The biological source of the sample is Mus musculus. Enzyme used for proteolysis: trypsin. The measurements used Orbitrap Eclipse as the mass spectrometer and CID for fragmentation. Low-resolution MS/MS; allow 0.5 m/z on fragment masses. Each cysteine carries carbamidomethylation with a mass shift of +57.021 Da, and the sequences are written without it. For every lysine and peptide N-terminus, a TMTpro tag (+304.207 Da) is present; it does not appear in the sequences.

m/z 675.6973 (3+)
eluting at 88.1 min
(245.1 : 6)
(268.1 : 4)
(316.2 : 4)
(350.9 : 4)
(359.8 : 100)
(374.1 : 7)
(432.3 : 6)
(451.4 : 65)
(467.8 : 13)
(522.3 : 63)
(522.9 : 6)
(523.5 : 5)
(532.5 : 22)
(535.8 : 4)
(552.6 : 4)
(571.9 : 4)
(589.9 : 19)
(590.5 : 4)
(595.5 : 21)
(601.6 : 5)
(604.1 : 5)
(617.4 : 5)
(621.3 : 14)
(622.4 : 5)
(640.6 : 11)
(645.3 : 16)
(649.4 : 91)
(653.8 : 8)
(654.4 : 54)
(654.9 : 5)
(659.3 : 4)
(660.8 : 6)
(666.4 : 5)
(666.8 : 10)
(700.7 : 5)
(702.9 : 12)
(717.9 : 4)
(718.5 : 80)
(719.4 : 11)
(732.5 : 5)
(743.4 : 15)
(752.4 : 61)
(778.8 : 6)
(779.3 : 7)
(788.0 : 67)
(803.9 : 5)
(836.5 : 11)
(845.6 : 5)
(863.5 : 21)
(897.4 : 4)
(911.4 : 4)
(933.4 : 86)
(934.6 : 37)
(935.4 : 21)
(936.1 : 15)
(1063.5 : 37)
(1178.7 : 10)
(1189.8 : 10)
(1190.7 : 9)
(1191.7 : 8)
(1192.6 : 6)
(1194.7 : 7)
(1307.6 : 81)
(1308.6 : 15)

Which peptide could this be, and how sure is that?
GLSDWAEDEPVAK
Match probability: 99%
Competing matches: none close

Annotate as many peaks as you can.
359.8 -> y4^2 | 451.4 -> y1 | 467.8 -> b6^2 | 522.3 -> y2 | 532.5 -> b7^2 | 589.9 -> b8^2 | 621.3 -> y3 | 622.4 -> y3 M+1 | 645.3 -> b9-H2O^2 | 649.4 -> a4 | 654.4 -> b9^2 | 702.9 -> b10^2 | 718.5 -> y4 | 719.4 -> y4 M+1 | 732.5 -> y10^2 | 743.4 -> b11-H2O^2 | 752.4 -> b11^2 | 788.0 -> b12^2 | 845.6 -> b5-H2O | 863.5 -> b5 | 1063.5 -> b7 | 1178.7 -> b8 | 1307.6 -> b9 | 1308.6 -> b9 M+1

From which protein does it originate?
Aldehyde dehydrogenase, dimeric NADP-preferring (Aldh3a1, P47739), residues 77 to 89.

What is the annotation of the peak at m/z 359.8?
The peak at m/z 359.8 belongs to y4^2, i.e. the last 4 residues (PVAK), charge 2+.

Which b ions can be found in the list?
b5, b6, b7, b8, b9, b10, b11 and b12.